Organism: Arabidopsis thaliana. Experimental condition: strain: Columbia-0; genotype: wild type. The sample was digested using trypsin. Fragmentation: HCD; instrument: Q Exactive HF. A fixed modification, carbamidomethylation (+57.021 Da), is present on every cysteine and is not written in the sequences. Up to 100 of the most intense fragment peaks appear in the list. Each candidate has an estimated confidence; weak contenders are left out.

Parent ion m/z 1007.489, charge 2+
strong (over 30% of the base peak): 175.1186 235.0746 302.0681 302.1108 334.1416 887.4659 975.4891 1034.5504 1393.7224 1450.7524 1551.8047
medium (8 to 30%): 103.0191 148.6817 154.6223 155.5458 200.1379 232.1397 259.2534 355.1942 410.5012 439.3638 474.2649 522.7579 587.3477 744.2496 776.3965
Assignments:
175.1186 → y1
232.1397 → y2
474.2649 → y4
587.3477 → y5
887.4659 → y7
1034.5504 → y8
1393.7224 → y11
1450.7524 → y12
1551.8047 → y13
776.3965 → y13(2+)
235.0746 → b2
334.1416 → b3
975.4891 → p-CH4SO(2+)
Proposed sequence: M(ox)SVETGPYVFHYIIEGR, 99%
Monoisotopic mass: 2012.9666 Da
Bond coverage: 11 of 16